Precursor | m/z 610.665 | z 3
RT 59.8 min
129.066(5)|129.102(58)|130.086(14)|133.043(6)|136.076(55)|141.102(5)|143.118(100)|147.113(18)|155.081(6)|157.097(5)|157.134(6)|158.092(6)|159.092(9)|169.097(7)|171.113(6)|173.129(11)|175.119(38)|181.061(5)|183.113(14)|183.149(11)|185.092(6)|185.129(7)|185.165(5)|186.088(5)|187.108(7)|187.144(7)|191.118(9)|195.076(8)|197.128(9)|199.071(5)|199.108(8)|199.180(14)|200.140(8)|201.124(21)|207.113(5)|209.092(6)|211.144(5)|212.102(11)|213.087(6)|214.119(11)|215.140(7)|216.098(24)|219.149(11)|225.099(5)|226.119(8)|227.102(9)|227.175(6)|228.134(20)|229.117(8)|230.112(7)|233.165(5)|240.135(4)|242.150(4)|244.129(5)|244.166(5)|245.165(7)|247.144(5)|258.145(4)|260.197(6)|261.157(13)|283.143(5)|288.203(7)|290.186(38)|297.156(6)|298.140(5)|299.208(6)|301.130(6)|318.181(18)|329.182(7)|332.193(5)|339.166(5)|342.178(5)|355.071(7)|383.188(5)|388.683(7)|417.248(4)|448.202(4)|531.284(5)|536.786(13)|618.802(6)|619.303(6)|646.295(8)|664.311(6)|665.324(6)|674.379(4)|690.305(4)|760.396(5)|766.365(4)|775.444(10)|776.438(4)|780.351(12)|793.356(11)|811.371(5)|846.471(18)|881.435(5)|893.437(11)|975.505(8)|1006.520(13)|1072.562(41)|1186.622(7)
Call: [Carbamidomethyl]-IFVGGLNPEATEEKIR - 0.90
Modified residues: carbamidomethylation on the N-terminus; Molecular formula: C81H132N22O26; Share of listed intensity explained: 36%; Bonds covered: 12 of 15; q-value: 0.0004; Neutral mass: 1828.973 Da; Residues whose order the peaks leave open: E12-K14
Fragment assignments: 143.12 (a1), 158.09 (y1-NH3), 171.11 (b1), 175.12 (y1), 200.14 (y3-NH3 2+), 214.12 (internal VGG), 228.13 (internal GGL), 288.20 (y2), 290.19 (a2), 298.14 (internal PEA), 318.18 (b2), 329.18 (y5-NH3 2+), 342.18 (internal GGLN), 417.25 (b3), 531.28 (b5), 536.79 (y9 2+), 674.38 (y5), 775.44 (y6), 846.47 (y7), 975.51 (y8), 1072.56 (y9), 1186.62 (y10)

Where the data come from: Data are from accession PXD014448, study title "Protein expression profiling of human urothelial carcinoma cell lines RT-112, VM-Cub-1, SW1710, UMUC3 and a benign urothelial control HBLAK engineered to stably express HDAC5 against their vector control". Species sampled: Homo sapiens. Conditions of this sample: strain: VM-CUB-1; material: cultured cells; genotype: empty vector control; health: urothelial carcinoma; medium: DMEM GlutaMAX with 10% fetal calf serum. Proteins were proteolysed with trypsin. Instrument: Q Exactive; fragmentation: HCD.